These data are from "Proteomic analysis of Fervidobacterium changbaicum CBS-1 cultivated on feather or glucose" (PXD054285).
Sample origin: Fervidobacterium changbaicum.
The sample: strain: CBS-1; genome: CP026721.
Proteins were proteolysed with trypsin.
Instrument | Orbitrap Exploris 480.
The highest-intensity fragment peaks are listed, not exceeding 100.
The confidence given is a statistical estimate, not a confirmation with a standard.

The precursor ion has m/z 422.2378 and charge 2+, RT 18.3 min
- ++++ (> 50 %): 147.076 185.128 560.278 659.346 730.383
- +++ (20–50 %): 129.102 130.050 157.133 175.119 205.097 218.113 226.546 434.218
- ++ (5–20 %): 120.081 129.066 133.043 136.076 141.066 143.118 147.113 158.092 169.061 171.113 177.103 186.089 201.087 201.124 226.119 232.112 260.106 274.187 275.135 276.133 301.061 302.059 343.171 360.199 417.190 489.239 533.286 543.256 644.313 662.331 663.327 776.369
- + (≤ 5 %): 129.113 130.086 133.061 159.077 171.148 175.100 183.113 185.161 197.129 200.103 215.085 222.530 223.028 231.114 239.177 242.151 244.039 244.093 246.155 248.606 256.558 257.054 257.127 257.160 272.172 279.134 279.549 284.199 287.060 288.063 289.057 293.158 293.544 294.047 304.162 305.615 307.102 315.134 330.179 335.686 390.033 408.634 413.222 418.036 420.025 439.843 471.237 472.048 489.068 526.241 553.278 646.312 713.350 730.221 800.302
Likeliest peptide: IAVAENAR 99%
PTMs: none | Calculated monoisotopic mass: 842.4610 Da | Precursor mass error: +0.0 ppm | Protein's organism: Fervidobacterium changbaicum | Measured neutral mass: 842.461 Da | Order not shown by the fragments: none
Explained peaks: y1 175.119 | y2 246.155 | y3 360.199 | y4 489.239 | y5 560.278 | y6 659.346 | y6 2+ 330.179 | y7 730.383 | b2 185.128 | b3 284.199 | y1-NH3 158.092 | y3-NH3 343.171 | y5-NH3 543.256 | y7-NH3 713.350 | a2 157.133 | int(AVA) 242.151 | immonium R 129.113